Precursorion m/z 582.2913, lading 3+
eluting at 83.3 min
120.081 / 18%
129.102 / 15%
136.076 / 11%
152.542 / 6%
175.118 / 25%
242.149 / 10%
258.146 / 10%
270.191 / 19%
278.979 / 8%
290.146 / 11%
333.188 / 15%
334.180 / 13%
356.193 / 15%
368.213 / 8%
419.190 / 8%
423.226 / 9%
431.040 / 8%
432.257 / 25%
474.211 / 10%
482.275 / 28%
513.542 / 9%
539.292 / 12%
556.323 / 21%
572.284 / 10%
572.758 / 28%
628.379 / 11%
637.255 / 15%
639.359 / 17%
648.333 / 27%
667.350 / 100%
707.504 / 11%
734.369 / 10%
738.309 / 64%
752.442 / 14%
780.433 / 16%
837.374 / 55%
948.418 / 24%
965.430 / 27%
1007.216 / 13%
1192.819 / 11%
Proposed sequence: RLPDGQLQVTWEDST
Match confidence: 98%
Mods: none
Share of listed intensity explained: 46%
Order not shown by the fragments: R1-L2, P3-D4, V9-T10, W11-T15
Explained peaks:
m/z 175.118: b(3)-H2O²⁺
m/z 242.149: internal-QL
m/z 270.191: b(2)
m/z 334.180: b(6)²⁺
m/z 482.275: b(4)
m/z 539.292: b(5)
m/z 637.255: y(5)
m/z 639.359: a(6)
m/z 667.350: b(6)
m/z 752.442: a(7)
m/z 780.433: b(7)
m/z 837.374: y(7)
m/z 965.430: y(8)

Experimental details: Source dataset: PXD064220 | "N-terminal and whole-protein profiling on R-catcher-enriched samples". The sample is from Homo sapiens. Conditions of this sample: material: cell line lysate, R-catcher-enriched proteins; treatment: R-catcher pull-down (N-terminal arginylation binder); extract: whole-protein tryptic digest, high-pH RPLC fractionated; fraction: high-pH fraction 01. Peptides were generated by digestion with trypsin. Mass spectrometer: Q Exactive. Fragmentation method: HCD.